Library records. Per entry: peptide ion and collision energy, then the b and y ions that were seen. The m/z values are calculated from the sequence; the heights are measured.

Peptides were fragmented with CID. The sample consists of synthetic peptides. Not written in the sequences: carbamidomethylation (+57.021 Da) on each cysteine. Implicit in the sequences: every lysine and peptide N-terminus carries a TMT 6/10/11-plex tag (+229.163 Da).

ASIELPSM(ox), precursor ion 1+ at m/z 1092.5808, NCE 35
```text
- 927.535/21 <b7>
- 840.503/3 <b6>
- 743.450/100 <b5>
- 630.366/53 <b4>
- 501.323/7 <b3>
- 388.239/4 <b2>
- 350.138/1 <y3>
```

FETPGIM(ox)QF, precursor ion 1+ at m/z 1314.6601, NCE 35
```text
- 1149.581/58 <b8>
- 1021.523/38 <b7>
- 938.429/3 <y8>
- 874.487/100 <b6>
- 809.386/27 <y7>
- 761.403/22 <b5>
- 708.339/86 <y6>
- 704.382/3 <b4>
- 607.329/77 <b3>
- 506.281/36 <b2>
- 441.180/3 <y3>
- 377.239/2 <b1>
```

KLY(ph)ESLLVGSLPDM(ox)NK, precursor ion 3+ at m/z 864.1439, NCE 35
```text
- 1541.875/1 <b9>
- 1484.853/4 <b8>
- 1385.785/4 <b7>
- 1318.724/2 <y10>
- 1272.701/2 <b6>
- 1205.640/6 <y9>
- 1108.078/12 <b15^2+>
- 1106.571/21 <y8>
- 1072.584/1 <b4>
- 1051.057/5 <b14^2+>
- 1049.550/8 <y7>
- 977.539/5 <b13^2+>
- 962.518/8 <y6>
- 945.960/1 <y14^2+>
- 943.542/2 <b3>
- 920.025/1 <b12^2+>
- 871.499/3 <b11^2+>
- 849.434/94 <y5>
- 824.445/12 <y13^2+>
- 814.957/28 <b10^2+>
- 771.441/51 <b9^2+>
- 759.924/1 <y12^2+>
- 752.381/3 <y4>
- 742.930/100 <b8^2+>
- 716.408/1 <y11^2+>
- 700.512/2 <b2>
- 693.396/53 <b7^2+>
- 637.354/16 <y3>
- 636.854/19 <b6^2+>
- 603.323/4 <y9^2+>
- 587.428/2 <b1>
- 580.312/2 <b5^2+>
- 553.789/2 <y8^2+>
- 536.796/2 <b4^2+>
- 490.319/4 <y2>
- 481.763/2 <y6^2+>
- 472.275/1 <b3^2+>
- 425.221/14 <y5^2+>
- 376.276/8 <y1>
```

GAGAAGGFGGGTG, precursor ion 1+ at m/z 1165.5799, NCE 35
```text
- 1090.548/100 <b12>
- 989.500/52 <b11>
- 932.479/48 <b10>
- 879.396/3 <y12>
- 875.457/63 <b9>
- 818.436/68 <b8>
- 808.358/1 <y11>
- 751.337/2 <y10>
- 671.367/54 <b7>
- 614.346/59 <b6>
- 609.263/2 <y8>
- 557.324/16 <b5>
- 552.241/1 <y7>
- 486.287/16 <b4>
- 415.250/15 <b3>
- 358.229/7 <b2>
```

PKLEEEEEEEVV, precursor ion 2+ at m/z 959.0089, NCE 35
```text
- 1571.820/1 <b9>
- 1313.735/1 <b7>
- 1055.650/1 <b5>
- 926.608/4 <b4>
- 900.469/60 <b11^2+>
- 850.935/100 <b10^2+>
- 786.414/23 <b9^2+>
- 721.893/7 <b8^2+>
- 684.481/4 <b2>
- 657.371/4 <b7^2+>
- 592.850/3 <b6^2+>
```

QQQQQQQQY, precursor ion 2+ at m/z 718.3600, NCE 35
```text
- 1126.580/88 <b7>
- 1078.491/14 <y8>
- 998.522/100 <b6>
- 950.433/9 <y7>
- 870.463/86 <b5>
- 822.374/16 <y6>
- 742.405/74 <b4>
- 694.315/49 <y5>
- 614.346/56 <b3>
- 566.257/35 <y4>
- 486.287/19 <b2>
- 438.198/21 <y3>
- 358.229/19 <b1>
- 310.140/47 <y2>
```

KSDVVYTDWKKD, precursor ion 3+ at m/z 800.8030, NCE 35
```text
- 1611.915/3 <y9>
- 1552.841/1 <b9>
- 1512.846/1 <y8>
- 1413.778/5 <y7>
- 1366.762/48 <b8>
- 1251.735/4 <b7>
- 1250.714/6 <y6>
- 1150.687/10 <b6>
- 1149.667/5 <y5>
- 1034.640/21 <y4>
- 987.624/10 <b5>
- 955.553/22 <b10^2+>
- 907.490/10 <y11^2+>
- 888.555/10 <b4>
- 863.974/3 <y10^2+>
- 848.561/7 <y3>
- 806.461/4 <y9^2+>
- 789.487/25 <b3>
- 776.924/8 <b9^2+>
- 756.927/56 <y8^2+>
- 707.393/14 <y7^2+>
- 683.885/26 <b8^2+>
- 674.460/8 <b2>
- 625.861/13 <y6^2+>
- 587.428/13 <b1>
- 575.337/10 <y5^2+>
- 517.824/100 <y4^2+>
- 494.316/11 <b5^2+>
- 491.303/12 <y2>
- 444.781/9 <b4^2+>
- 424.784/2 <y3^2+>
- 395.247/23 <b3^2+>
- 337.734/1 <b2^2+>
```

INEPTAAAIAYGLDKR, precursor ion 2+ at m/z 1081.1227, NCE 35
```text
- 1987.126/5 <b15>
- 1818.991/13 <y15>
- 1704.948/4 <y14>
- 1629.869/72 <b14>
- 1575.906/50 <y13>
- 1514.842/4 <b13>
- 1478.853/3 <y12>
- 1401.758/5 <b12>
- 1377.805/6 <y11>
- 1344.736/10 <b11>
- 1306.768/14 <y10>
- 1235.731/13 <y9>
- 1181.673/16 <b10>
- 1164.694/11 <y8>
- 1110.636/22 <b9>
- 1051.610/53 <y7>
- 997.552/21 <b8>
- 994.067/9 <b15^2+>
- 980.573/15 <y6>
- 926.514/21 <b7>
- 909.999/10 <y15^2+>
- 855.477/16 <b6>
- 852.978/3 <y14^2+>
- 817.509/9 <y5>
- 788.456/15 <y13^2+>
- 784.440/5 <b5>
- 760.488/1 <y4>
- 739.930/2 <y12^2+>
- 683.393/3 <b4>
- 647.404/3 <y3>
- 586.340/34 <b3>
- 532.377/100 <y2>
- 457.297/11 <b2>
- 343.254/5 <b1>
```